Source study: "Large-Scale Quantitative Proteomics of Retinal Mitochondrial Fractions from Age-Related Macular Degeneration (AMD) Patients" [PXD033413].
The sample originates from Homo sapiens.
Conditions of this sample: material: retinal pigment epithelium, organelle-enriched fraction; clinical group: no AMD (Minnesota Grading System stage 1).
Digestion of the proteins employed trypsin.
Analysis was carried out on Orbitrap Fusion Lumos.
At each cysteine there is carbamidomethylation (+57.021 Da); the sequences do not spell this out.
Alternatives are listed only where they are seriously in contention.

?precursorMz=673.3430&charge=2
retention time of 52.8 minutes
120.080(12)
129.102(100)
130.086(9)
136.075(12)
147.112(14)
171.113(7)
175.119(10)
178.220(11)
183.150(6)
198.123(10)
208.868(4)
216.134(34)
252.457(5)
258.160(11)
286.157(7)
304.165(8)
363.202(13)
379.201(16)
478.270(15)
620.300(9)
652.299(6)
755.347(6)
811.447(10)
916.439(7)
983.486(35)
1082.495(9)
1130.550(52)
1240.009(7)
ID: SKFGDGYIVTMK (high)
Modifications: none; Elemental formula: C61H96N14O18S; Monoisotopic mass: 1344.6748 Da; From protein: Retinal-specific phospholipid-transporting ATPase ABCA4 (ABCA4, P78363); Location: 2159-2170; Organism: Homo sapiens; Precursor neutral mass: 1344.671 Da; Order not shown by the fragments: S1-K2, G4-D5, G6-I8, T10-M11
Matched peaks:
147.112 y1 +K
379.201 y3 +TM
478.270 y4 +V
811.447 y7 +GYI
983.486 y9 +GD
1130.550 y10 +F
216.134 b2 +SK
363.202 b3 +F
129.102 y1-H2O
130.086 y1-NH3
198.123 b2-H2O
120.080 F immonium
136.075 Y immonium